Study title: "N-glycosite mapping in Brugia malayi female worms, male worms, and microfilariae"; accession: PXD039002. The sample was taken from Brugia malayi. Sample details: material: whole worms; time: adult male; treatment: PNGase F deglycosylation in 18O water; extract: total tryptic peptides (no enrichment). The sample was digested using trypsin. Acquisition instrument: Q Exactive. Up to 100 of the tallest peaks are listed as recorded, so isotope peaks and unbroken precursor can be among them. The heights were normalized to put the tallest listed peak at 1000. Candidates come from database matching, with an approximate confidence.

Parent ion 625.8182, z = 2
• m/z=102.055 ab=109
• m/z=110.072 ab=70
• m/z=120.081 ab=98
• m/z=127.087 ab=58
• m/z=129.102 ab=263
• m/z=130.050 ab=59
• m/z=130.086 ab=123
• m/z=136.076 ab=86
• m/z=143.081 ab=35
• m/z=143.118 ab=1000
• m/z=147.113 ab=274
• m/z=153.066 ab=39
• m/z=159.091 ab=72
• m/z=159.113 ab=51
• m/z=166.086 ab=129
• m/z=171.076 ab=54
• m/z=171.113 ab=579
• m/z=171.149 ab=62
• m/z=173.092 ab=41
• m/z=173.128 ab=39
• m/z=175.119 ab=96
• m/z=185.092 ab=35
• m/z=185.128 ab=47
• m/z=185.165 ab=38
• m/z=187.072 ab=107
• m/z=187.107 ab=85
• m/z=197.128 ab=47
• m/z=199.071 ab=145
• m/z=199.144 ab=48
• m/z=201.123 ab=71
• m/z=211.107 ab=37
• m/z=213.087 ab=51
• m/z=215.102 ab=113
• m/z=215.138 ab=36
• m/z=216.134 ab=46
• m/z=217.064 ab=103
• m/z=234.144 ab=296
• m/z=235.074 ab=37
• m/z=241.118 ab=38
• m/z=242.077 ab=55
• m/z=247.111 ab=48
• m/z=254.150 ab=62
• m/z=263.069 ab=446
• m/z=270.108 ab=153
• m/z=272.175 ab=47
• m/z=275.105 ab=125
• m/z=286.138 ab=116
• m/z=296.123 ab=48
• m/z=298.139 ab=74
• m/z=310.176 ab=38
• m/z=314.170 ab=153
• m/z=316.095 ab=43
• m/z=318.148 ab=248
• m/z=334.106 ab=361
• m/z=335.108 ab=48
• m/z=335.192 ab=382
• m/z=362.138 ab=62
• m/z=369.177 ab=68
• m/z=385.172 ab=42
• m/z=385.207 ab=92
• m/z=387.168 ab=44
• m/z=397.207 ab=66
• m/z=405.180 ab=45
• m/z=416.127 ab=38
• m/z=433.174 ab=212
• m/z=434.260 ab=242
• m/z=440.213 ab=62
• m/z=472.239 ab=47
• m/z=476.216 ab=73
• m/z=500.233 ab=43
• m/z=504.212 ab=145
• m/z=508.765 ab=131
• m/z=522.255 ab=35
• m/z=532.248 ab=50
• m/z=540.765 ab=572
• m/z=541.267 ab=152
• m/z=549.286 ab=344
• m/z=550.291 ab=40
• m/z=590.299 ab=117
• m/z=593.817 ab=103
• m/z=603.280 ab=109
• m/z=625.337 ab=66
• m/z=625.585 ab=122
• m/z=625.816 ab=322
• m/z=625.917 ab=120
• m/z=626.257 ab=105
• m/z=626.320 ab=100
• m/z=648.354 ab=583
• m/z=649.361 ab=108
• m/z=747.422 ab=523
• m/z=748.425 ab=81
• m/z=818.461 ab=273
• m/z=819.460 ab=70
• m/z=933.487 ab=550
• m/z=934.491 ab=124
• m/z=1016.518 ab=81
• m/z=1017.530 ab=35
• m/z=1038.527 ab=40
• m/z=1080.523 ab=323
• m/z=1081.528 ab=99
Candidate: AVM(+15.99)DAVVDVTSK
Match probability: 99%
PTMs: oxidation on M3
Molecular formula: C52H91N13O20S
Calculated mass: 1249.6224 Da
Precursor mass error: -0.4 ppm
Cleavages seen: 11 of 11
Source protein: Phosphoglycerate kinase (bma-pgk-1, A0A0H5S3P5)
Location: 352-363
Taxon: Brugia malayi
Order taken from the database: none
Assigned peaks:
y1 147.113
y2 234.144
y3 335.192
y4 434.260
y5 549.286
y6 648.354
y7 747.422
y8 818.461
y9 933.487
y10 1080.523
y10++ 540.765
y11++ 590.299
b2 171.113
b3 318.148
b4 433.174
b5 504.212
b6 603.280
y1-H2O 129.102
y1-NH3 130.086
y2-H2O 216.134
y10-CH4SO 1016.518
y10-CH4SO++ 508.765
y10-NH3++ 532.248
b3-CH4SO 254.150
b4-CH4SO 369.177
b5-CH4SO 440.213
a2 143.118
a4 405.180
a5 476.216
parent-CH4SO++ 593.817
parent++ 625.816
int. VV-CO 171.149
int. VT-CO 173.128
int. DA 187.072
int. VD-CO 187.107
int. VV 199.144
int. VT 201.123
int. VD 215.102
int. M(+15.99)D-CO 235.074
int. VM(+15.99) 247.111
int. M(+15.99)D 263.069
int. DAV 286.138
int. VVD 314.170
int. M(+15.99)DA 334.106
int. VM(+15.99)D 362.138
int. DAVV 385.207
int. M(+15.99)DA isotope 335.108
y10++ isotope 541.267
y5 isotope 550.291
parent++ isotope 626.320
y6 isotope 649.361
y7 isotope 748.425
y8 isotope 819.460
y9 isotope 934.491
y10-CH4SO isotope 1017.530
y10 isotope 1081.528